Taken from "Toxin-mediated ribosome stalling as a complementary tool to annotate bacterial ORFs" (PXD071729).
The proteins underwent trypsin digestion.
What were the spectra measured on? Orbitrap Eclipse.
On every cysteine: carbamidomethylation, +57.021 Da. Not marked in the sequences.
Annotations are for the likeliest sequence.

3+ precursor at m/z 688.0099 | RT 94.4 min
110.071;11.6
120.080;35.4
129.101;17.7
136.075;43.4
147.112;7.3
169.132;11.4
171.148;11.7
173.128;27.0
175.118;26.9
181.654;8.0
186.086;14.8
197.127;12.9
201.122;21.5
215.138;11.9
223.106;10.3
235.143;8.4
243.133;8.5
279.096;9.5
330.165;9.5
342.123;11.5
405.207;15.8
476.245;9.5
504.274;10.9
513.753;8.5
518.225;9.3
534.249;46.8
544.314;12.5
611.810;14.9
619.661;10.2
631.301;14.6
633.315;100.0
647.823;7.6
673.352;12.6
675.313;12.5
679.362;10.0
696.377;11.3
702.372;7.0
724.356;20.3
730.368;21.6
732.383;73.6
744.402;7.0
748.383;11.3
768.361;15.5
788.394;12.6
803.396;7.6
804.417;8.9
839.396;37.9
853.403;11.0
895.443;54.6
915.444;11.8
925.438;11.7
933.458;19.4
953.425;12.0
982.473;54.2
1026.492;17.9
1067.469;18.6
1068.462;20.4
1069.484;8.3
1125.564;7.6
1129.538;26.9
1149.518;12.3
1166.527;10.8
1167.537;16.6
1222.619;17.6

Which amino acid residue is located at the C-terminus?
That is arginine (R).

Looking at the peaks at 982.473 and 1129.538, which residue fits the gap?
A difference of 147.065 is observed; it matches phenylalanine (F), residue mass 147.068.

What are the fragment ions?
120.080 imm(F) | 136.075 imm(Y) | 175.118 y1 | 186.086 internal GQ | 330.165 internal VET | 405.207 y3 | 518.225 b4-H2O | 534.249 y4 | 631.301 b5-H2O | 633.315 y5 | 730.368 b6-H2O | 732.383 y6 | 748.383 b6 | 895.443 y7 | 915.444 b8-H2O | 933.458 b8 | 982.473 y8 | 1129.538 y9

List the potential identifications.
{"EYKDIVGQFSYVVETER": "almost certain"}

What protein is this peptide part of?
Uncharacterized protein Rv2901c (Rv2901c, P9WL27), residues 20 to 36.

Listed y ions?
y1, y3, y4, y5, y6, y7, y8 and y9.